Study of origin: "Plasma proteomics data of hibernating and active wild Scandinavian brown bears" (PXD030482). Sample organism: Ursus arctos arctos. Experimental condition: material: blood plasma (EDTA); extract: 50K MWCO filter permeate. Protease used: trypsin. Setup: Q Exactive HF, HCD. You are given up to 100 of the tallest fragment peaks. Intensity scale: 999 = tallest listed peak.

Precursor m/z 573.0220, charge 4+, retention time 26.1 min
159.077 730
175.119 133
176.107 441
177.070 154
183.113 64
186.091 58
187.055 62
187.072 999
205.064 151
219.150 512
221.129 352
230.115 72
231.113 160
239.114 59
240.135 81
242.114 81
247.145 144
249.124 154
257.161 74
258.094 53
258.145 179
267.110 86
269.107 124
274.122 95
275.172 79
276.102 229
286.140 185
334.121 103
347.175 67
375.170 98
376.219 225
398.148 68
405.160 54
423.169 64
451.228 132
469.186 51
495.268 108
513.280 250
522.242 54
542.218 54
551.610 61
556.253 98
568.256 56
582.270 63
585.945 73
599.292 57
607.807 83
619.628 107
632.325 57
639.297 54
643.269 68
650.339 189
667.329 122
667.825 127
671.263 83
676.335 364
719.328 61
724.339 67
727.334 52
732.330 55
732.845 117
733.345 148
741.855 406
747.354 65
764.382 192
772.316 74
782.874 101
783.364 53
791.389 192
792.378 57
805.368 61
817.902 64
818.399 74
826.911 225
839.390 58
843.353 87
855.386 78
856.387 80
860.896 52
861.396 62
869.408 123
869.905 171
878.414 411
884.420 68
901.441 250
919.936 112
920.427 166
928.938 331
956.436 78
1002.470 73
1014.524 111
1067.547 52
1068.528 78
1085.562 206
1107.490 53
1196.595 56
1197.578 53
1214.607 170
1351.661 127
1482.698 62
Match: GEVFTCAVMHEALHNHHTQK (prob. 99%)
Molecular formula: C98H149N31O29S2
Monoisotopic mass: 2288.0579 Da
Precursor mass error: +0.4 ppm
Explained peaks: a2 = 159.077, internal-TC-CO = 177.070, internal-TC-H2O = 187.055, b2 = 187.072, internal-TC = 205.064, internal-VF-CO = 219.150, internal-FT-CO = 221.129, internal-TQ = 230.115, internal-FT-H2O = 231.113, internal-HT = 239.114, internal-VF = 247.145, internal-FT = 249.124, y2-H2O = 257.161, a3 = 258.145, internal-HE = 267.110, internal-MH = 269.107, internal-CAV = 274.122, y2 = 275.172, internal-TCA = 276.102, b3 = 286.140, internal-TCAV = 375.170, y3 = 376.219, internal-MHE = 398.148, internal-CAVM = 405.160, internal-FTCA = 423.169, y7(2+) = 451.228, internal-MHEA = 469.186, y4-H2O = 495.268, y4 = 513.280, y14(3+) = 551.610, y15(3+) = 585.945, y10-NH3(2+) = 599.292, y10(2+) = 607.807, y16(3+) = 619.628, y5-H2O = 632.325, y5 = 650.339, y11-H2O(2+) = 667.329, y11-NH3(2+) = 667.825, y11(2+) = 676.335, y12-H2O(2+) = 732.845, y12-NH3(2+) = 733.345, y12(2+) = 741.855, y6-NH3 = 747.354, y6 = 764.382, y13-NH3(2+) = 782.874, y13(2+) = 791.389, y14-H2O(2+) = 817.902, y14-NH3(2+) = 818.399, y14(2+) = 826.911, y15-H2O(2+) = 869.408, y15-NH3(2+) = 869.905, y15(2+) = 878.414, y7-NH3 = 884.420, y7 = 901.441, y16-H2O(2+) = 919.936, y16-NH3(2+) = 920.427, y16(2+) = 928.938, y17(2+) = 1002.470, y8 = 1014.524, y9-H2O = 1067.547, y9-NH3 = 1068.528, y9 = 1085.562, y10-H2O = 1196.595, y10-NH3 = 1197.578, y10 = 1214.607, y11 = 1351.661, y12 = 1482.698